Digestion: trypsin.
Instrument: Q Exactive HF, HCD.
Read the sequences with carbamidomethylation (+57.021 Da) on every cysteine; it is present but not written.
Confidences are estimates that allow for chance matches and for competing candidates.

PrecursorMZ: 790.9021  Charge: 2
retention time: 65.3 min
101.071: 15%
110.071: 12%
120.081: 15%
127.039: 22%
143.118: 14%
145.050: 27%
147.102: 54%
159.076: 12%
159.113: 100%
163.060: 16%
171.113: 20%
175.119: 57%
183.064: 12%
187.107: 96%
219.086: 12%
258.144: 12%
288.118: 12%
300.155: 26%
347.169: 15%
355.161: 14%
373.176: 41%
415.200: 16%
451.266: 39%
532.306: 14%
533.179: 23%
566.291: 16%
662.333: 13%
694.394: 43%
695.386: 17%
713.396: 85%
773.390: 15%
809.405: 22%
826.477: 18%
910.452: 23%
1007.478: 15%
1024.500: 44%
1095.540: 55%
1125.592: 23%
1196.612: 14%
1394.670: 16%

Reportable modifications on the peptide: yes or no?
Yes. Modification(s): deamidation on N9.

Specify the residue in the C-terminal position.
Residue: arginine (R).

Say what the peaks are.
175.12 y1 +R | 451.27 y3 +YL | 566.29 y4 +D | 694.39 y5 +K | 809.41 y6 +N[Deamidated] | 910.45 y7 +T | 1024.50 y8 +N | 1095.54 y9 +A | 662.33 y11++ +DL | 1394.67 y12 +A | 187.11 b2 +SV | 258.14 b3 +A | 373.18 b4 +D | 1007.48 y8-NH3 | 355.16 b4-H2O | 159.11 a2 | 143.12 int VA-CO | 171.11 int VA | 300.16 int ADL

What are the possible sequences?
SVADLANTN[Deamidated]KDYLR
How sure: 99%
Other possibilities: none

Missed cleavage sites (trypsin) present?
The number of missed sites is 1: after K10.

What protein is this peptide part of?
Uncharacterized protein (CHLRE_18g750047v5, A0A2K3CNK7), residues 4230 to 4243 (other genes whose proteins hold it: 3).

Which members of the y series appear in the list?
y1, y3, y4, y5, y6, y7, y8, y9, y11 and y12.

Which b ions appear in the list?
b2, b3 and b4.